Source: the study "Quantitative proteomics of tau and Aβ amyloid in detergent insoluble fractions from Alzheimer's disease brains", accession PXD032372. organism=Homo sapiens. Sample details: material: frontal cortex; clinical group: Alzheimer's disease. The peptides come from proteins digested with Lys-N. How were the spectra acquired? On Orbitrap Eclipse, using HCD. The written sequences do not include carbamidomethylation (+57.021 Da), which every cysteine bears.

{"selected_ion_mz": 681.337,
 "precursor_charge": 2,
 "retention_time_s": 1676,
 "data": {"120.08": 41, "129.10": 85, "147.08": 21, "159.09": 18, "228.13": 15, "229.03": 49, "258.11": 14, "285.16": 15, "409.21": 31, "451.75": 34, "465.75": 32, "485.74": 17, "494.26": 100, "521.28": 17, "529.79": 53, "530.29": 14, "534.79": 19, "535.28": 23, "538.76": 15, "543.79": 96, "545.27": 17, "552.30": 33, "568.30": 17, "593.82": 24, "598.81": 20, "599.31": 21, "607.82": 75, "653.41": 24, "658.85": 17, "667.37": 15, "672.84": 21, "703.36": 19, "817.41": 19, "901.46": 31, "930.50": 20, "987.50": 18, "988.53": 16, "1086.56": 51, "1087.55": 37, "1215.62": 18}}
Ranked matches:
* KKESEAVEWQQ 90%
Intensity explained: 13% | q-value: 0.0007 | Protein: Moesin (MSN, P26038) | Location: 437-447 | Taxon: Homo sapiens | Precursor neutral mass: 1360.659 Da
Interpreted peaks: 147.08 [y1], 901.46 [b8], 1087.55 [b9], 1215.62 [b10], 258.11 [y2-NH3], 535.28 [b9-H2O++], 159.09 [imm W]